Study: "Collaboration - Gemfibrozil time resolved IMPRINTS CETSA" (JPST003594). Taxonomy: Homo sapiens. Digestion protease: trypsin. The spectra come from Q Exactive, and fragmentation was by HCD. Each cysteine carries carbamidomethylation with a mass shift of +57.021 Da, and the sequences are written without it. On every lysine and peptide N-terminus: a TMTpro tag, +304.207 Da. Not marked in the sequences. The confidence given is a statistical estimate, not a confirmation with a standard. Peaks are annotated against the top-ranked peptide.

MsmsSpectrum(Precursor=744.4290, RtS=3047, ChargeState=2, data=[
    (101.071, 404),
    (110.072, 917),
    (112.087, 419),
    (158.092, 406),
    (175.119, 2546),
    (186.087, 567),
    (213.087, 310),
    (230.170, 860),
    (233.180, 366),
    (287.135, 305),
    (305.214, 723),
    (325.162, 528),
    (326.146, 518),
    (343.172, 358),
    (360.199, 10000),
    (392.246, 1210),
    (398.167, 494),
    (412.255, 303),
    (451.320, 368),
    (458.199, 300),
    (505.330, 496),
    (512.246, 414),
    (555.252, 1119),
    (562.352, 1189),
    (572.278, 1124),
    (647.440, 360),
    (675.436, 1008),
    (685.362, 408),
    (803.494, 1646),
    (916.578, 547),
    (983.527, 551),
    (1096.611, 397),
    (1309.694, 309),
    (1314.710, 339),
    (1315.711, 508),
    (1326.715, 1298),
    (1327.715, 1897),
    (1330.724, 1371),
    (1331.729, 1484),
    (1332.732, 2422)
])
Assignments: 175.12 [y1 +R] | 360.20 [y3 +GQ] | 572.28 [y5 +PD] | 685.36 [y6 +L] | 983.53 [y9 +GLQ] | 1096.61 [y10 +L] | 392.25 [b1 +S] | 505.33 [b2 +L] | 562.35 [b3 +G] | 675.44 [b4 +L] | 803.49 [b5 +Q] | 916.58 [b6 +L] | 158.09 [y1-NH3] | 343.17 [y3-NH3] | 458.20 [y4-NH3] | 555.25 [y5-NH3] | 647.44 [a4] | 186.09 [int GQ] | 213.09 [int PD] | 398.17 [int PDGQ] | 412.26 [int LGLQ] | 101.07 [imm. Q] | 112.09 [imm. R-NH3] | 305.21 [whole tag]
Best match: SLGLQLPDGQR, probability 99%
Modified residues: only the fixed ones | Formula: C58[13C]7H111N17[15N]2O20 | Matched intensity: 66% | Bonds covered: 8 of 10 | Protein match: Phosphoribosylformylglycinamidine synthase (PFAS, O15067) | Organism: Homo sapiens | Precursor neutral mass: 1486.843 Da | Order not fixed by the main ion series: P7-D8, G9-Q10